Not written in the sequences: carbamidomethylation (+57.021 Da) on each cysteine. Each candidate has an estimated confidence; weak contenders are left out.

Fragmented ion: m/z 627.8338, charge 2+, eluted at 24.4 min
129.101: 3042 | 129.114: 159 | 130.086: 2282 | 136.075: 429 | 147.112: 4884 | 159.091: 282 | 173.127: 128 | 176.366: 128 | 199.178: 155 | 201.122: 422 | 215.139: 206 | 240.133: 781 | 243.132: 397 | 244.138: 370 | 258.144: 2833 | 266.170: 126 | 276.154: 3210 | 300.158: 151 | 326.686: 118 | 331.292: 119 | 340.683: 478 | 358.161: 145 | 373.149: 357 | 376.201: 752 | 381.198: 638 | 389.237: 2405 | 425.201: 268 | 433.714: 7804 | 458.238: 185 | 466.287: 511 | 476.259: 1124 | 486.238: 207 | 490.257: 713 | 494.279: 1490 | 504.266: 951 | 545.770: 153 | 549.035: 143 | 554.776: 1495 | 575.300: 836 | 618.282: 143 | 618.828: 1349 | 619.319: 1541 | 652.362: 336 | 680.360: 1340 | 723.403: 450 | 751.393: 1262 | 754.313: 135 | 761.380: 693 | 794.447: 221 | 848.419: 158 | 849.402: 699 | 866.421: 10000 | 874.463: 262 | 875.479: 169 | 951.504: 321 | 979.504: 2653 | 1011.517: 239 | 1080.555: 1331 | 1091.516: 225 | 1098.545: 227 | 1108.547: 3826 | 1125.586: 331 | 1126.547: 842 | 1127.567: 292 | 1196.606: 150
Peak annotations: 866.421 b7; 433.714 b7²⁺; 147.112 y1; 1108.547 b9; 276.154 y2; 129.101 y1-H2O; 258.144 y2-H2O; 979.504 b8; 389.237 y3; 130.086 y1-NH3; 619.319 parent-NH3²⁺; 554.776 b9²⁺; 494.279 b4; 618.828 parent-H2O²⁺; 680.360 b5; 1080.555 a9; 751.393 b6; 504.266 y4; 575.300 y5; 376.201 b6²⁺; 490.257 b8²⁺; 849.402 b7-NH3; 761.380 y6; 381.198 b3; 466.287 a4; 340.683 b5²⁺; 723.403 a6; 243.132 internal-IE; 244.138 b2; 373.149 internal-WAD; 652.362 a5; 951.504 a8; 159.091 immonium W; 425.201 b7-NH3²⁺; 874.463 y7; 1011.517 y8; 1098.545 y9; 1091.516 b9-NH3; 215.139 internal-IE-CO; 129.114 a1; 848.419 b7-H2O; 545.770 b9-H2O²⁺; 358.161 internal-DIE
Candidates, best first:
1. RSHLWADIEK [99%]
Calculated mass: 1253.6517 Da
Mass error: +1.1 ppm
Cleavages seen: 9 of 9
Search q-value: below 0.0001
Species: Caenorhabditis elegans

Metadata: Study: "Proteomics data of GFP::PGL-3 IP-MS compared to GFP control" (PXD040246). The sample analysed here came from Caenorhabditis elegans. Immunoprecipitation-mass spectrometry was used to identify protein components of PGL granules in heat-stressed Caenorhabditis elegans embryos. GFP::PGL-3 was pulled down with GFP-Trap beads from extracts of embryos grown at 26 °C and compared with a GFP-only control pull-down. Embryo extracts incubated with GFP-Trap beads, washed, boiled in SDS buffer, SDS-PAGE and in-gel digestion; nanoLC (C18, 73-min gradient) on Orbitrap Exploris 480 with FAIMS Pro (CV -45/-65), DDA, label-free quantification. The proteins had been digested by trypsin. MS/MS on Orbitrap Exploris 480, fragmentation by HCD.